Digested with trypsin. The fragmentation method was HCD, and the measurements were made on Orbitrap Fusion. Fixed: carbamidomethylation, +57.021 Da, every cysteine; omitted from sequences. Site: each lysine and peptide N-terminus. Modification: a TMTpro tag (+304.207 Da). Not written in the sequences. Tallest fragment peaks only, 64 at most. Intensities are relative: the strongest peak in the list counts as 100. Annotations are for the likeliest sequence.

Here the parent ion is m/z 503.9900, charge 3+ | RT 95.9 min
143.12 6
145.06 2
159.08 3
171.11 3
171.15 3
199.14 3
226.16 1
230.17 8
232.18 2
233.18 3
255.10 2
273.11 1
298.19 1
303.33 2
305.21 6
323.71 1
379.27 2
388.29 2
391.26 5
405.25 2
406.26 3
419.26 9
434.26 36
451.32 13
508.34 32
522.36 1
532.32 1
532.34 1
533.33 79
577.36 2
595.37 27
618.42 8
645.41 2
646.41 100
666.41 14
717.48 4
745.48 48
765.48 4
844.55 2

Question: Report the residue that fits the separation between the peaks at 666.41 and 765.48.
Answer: Observed 99.07, residue mass 99.07, matched to valine (V).

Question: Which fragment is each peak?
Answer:
143.12: internal VA-CO
145.06: internal SG
159.08: internal AS
171.11: internal VA
171.15: internal VV-CO
199.14: internal VV
226.16: y1²⁺
298.19: y3²⁺
305.21: whole tag
406.26: a1
434.26: b1
451.32: y1
508.34: y2
533.33: b2
577.36: y3-H2O
595.37: y3
618.42: a3
646.41: b3
666.41: y4
717.48: a4
745.48: b4
765.48: y5
844.55: b5

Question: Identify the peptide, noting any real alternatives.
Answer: EVIVVASGK [high]

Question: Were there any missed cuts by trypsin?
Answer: No missed sites.